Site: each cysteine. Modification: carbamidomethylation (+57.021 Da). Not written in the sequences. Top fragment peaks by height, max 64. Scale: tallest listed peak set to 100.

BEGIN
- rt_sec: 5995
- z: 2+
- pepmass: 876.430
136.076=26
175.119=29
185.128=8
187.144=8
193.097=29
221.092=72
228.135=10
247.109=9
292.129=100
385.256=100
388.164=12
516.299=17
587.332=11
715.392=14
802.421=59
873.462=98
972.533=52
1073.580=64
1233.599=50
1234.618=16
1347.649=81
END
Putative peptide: GYALNCTVASQAMPLR
Assignment confidence: 0.99
PTMs: only the fixed ones; Formula: C74H122N22O23S2; Calculated mass: 1750.8495 Da; Share of listed intensity explained: 96%; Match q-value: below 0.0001; From protein: T-complex protein 1 subunit alpha (cct-1, P41988); Location: 216-231; Protein's organism: Caenorhabditis elegans
What each peak is: b3 (292.13) | y3 (385.26) | y8 (873.46) | y12 (1347.65) | b2 (221.09) | y10 (1073.58) | y7 (802.42) | y9 (972.53) | y11 (1233.60) | y1 (175.12) | a2 (193.10) | Imm-Y (136.08) | y4 (516.30) | y6 (715.39) | LNC internal (388.16) | y5 (587.33) | LN internal (228.14) | AL internal (185.13)

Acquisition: In terms of species, the sample is from Caenorhabditis elegans. The sample: material: whole animals, neuronal proteins labelled by TurboID; genotype: pan-neuronal pkc-1(A160E) gain of function; pan-neuronal TurboID; time: young adult; extract: streptavidin-enriched proteins, total peptides. The digesting enzyme was trypsin. Tandem mass spectra were obtained on Q Exactive HF by means of HCD fragmentation.